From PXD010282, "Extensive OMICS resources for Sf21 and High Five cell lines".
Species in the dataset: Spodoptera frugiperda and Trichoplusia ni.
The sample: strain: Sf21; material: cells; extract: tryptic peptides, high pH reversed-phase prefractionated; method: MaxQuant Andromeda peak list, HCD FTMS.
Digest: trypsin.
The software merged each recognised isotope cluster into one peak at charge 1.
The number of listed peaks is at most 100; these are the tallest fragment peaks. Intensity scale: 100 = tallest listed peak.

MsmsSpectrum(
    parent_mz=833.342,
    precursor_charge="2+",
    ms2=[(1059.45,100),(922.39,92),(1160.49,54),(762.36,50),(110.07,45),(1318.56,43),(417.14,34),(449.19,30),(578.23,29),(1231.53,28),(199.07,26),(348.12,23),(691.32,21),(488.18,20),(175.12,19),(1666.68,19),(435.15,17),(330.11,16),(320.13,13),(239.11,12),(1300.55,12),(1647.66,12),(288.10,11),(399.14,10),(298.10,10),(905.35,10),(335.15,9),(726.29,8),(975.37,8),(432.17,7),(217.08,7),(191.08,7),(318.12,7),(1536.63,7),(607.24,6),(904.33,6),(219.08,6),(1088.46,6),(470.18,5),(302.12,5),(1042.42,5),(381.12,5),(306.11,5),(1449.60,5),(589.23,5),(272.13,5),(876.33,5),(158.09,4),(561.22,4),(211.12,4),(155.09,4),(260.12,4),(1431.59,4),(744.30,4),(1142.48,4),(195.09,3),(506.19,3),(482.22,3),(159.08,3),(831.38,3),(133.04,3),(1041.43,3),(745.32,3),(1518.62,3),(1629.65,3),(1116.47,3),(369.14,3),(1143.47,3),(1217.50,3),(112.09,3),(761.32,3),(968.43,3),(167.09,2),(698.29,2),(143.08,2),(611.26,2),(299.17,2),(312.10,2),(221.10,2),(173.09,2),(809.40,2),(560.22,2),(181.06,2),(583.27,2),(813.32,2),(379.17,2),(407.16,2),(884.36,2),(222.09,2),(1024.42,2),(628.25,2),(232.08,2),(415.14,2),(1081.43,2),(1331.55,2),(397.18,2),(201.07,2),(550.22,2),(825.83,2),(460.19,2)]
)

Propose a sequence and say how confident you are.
{"[Acetyl]-SSMSATHC[Carbamidomethyl]AIENC[Carbamidomethyl]R": "very strong, 99%"}

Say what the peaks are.
imm. H at 110.07; imm. R-NH3 at 112.09; imm. C(cam) at 133.04; y1-NH3 at 158.09; SA internal at 159.08; AT internal at 173.09; y1 at 175.12; SM-CO internal at 191.08; b2-H2O at 199.07; SM-H2O internal at 201.07; TH-CO internal at 211.12; b2 at 217.08; SM internal at 219.08; TH-H2O internal at 221.10; C[Carbamidomethyl]A internal at 232.08; TH internal at 239.11; SAT internal at 260.12; SMS-H2O internal at 288.10; HC[Carbamidomethyl] internal at 298.10; SMS internal at 306.11; y2-NH3 at 318.12; a3 at 320.13; b3-H2O at 330.11; y2 at 335.15; b3 at 348.12; HC[Carbamidomethyl]A internal at 369.14; SATH internal at 397.18; a4 at 407.16; b4-H2O at 417.14; y3-NH3 at 432.17; b4 at 435.15; y3 at 449.19; HC[Carbamidomethyl]AI internal at 482.22; b5 at 506.19; y4-H2O at 560.22; y4 at 578.23; b6-H2O at 589.23; b6 at 607.24; y5 at 691.32; b7-H2O at 726.29; b7 at 744.30; y6 at 762.36; a8 at 876.33; b8 at 904.33; y7 at 922.39; b9 at 975.37; y8-H2O at 1041.43; y8-NH3 at 1042.42; y8 at 1059.45; b10 at 1088.46; y9-H2O at 1142.48; y9-NH3 at 1143.47; y9 at 1160.49; b11 at 1217.50; y10 at 1231.53; y11-H2O at 1300.55; y11 at 1318.56; y12-H2O at 1431.59; y12 at 1449.60; y13-H2O at 1518.62; y13 at 1536.63

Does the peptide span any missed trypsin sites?
No missed cleavages.

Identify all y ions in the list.
y1, y2, y3, y4, y5, y6, y7, y8, y9, y10, y11, y12 and y13.